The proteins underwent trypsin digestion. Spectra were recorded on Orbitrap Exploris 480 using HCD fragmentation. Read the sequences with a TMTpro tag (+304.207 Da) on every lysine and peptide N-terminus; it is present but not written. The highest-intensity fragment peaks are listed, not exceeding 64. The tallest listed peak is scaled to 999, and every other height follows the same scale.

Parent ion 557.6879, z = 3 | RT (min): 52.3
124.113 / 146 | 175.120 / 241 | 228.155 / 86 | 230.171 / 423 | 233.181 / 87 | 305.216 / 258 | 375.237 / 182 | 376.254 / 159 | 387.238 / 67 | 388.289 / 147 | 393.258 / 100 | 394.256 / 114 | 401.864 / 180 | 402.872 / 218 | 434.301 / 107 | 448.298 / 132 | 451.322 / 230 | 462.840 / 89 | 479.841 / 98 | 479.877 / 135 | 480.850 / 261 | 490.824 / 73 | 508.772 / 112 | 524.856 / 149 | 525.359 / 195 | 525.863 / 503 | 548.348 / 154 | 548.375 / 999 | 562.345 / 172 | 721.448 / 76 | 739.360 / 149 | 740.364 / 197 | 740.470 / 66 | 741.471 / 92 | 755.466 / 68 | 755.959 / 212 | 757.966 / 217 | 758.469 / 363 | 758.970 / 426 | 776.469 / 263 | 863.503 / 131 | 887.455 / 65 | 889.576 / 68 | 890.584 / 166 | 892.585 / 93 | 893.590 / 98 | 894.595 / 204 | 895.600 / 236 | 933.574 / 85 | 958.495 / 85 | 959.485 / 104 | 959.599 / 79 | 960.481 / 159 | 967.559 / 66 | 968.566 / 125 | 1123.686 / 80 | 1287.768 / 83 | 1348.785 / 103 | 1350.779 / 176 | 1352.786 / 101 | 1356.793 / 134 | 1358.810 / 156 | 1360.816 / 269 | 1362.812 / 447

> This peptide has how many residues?
The peptide has 7 residues.

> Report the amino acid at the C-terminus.
That is lysine (K).

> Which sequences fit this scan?
AKSPMPK
Match probability: 0.98

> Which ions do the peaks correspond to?
451.32 is y1; 548.38 is y2; 776.47 is y4; 863.50 is y5; 376.25 is b1; 448.30 is b3++; 1123.69 is b5; 562.35 is b5++; 305.22 is intact tag

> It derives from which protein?
Neurofilament medium polypeptide (Nefm, P08553), residues 603 to 609.

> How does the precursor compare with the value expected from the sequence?
Since the calculated m/z is 557.6863, the error works out to +2.9 ppm.